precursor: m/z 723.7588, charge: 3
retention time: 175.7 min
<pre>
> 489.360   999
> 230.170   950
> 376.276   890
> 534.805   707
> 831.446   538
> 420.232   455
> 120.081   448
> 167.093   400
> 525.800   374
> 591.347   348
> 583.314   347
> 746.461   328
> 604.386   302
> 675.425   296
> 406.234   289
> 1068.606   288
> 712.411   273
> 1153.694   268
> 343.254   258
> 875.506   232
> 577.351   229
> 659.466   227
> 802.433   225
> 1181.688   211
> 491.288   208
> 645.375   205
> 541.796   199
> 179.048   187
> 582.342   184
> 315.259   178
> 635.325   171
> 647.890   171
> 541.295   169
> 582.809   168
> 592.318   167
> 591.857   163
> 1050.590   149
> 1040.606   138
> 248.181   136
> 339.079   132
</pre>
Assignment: [TMT6plex]-RFSTFLSLLEAADLK[TMT6plex] (very strong, 99%)
Molecular formula: C95[13C]8H167N21[15N]2O27
Mass error: -3.0 ppm
Matched intensity: 62%
Backbone bonds with an ion: 9 of 14
Taxon: Homo sapiens
Precursor neutral mass: 2168.255 Da
Labelled peaks: {"120.081": "imm. F", "230.170": "intact tag", "376.276": "y_1+", "489.360": "y_2+", "491.288": "b_6++", "525.800": "b_7-H2O++", "534.805": "b_7++", "582.342": "b_8-H2O++", "591.347": "b_8++", "604.386": "y_3+", "647.890": "b_9++", "675.425": "y_4+", "712.411": "b_10++", "746.461": "y_5+", "875.506": "y_6+", "1040.606": "a_7+", "1050.590": "b_7-H2O+", "1068.606": "b_7+", "1153.694": "a_8+", "1181.688": "b_8+"}

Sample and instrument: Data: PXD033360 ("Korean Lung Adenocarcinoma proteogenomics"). This sample is of Homo sapiens origin. Recorded for this sample: material: lung tissue; clinical group: never-smoker lung adenocarcinoma without EGFR or ALK alteration; extract: tryptic peptides, high-pH reversed-phase fraction, global proteome; fraction: 2. Protein cleavage by trypsin. Instrument: Q Exactive (fragmentation by HCD).